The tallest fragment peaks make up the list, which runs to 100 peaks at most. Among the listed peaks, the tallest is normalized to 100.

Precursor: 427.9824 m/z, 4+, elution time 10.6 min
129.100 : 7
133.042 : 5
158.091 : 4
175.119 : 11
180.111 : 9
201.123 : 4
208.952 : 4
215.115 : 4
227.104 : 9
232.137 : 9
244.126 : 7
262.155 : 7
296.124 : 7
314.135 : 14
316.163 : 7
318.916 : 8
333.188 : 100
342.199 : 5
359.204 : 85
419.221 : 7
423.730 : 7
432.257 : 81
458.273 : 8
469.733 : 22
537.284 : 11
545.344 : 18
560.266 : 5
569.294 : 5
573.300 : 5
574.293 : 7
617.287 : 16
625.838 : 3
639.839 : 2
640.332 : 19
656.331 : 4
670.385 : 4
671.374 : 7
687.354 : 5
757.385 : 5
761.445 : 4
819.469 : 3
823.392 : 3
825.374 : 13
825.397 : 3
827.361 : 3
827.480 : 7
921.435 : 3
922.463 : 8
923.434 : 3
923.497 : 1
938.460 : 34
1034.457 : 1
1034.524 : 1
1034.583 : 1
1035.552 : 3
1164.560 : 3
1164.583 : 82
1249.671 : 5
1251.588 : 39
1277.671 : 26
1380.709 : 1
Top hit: KDPHKLVEGC[Carbamidomethyl]LVTGR
Match confidence: fairly high
Elemental formula: C73H125N23O22S
Matched intensity: 49%
Cleavages seen: 6 of 14
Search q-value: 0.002
Observed mass: 1707.900 Da
Residues whose order the peaks leave open: K1-D2, P3-C10
Assigned peaks:
  175.119 y(1)
  232.137 y(2)
  333.188 y(3)
  432.257 y(4)
  545.344 y(5)
  244.126 b(2)
  1164.583 b(10)
  1277.671 b(11)
  158.091 y(1)-NH3
  215.115 y(2)-NH3
  316.163 y(3)-NH3
  687.354 y(6)-H2O
  227.104 b(2)-NH3
  1249.671 a(11)
  423.730 precursor-NH3++++
  201.123 VT internal
  133.042 C(cam) immonium
Another precursor seems to contribute: HGQHHDLLPTDVPSR, charge 4, m/z 427.97; its peaks: y(3) 359.204, y(4) 458.273, y(5) 573.300, b(7) 825.374, b(8) 938.460, b(11) 1251.588

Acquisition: Peptides were produced with trypsin as the protease. The mass spectrometer was TripleTOF 6600+.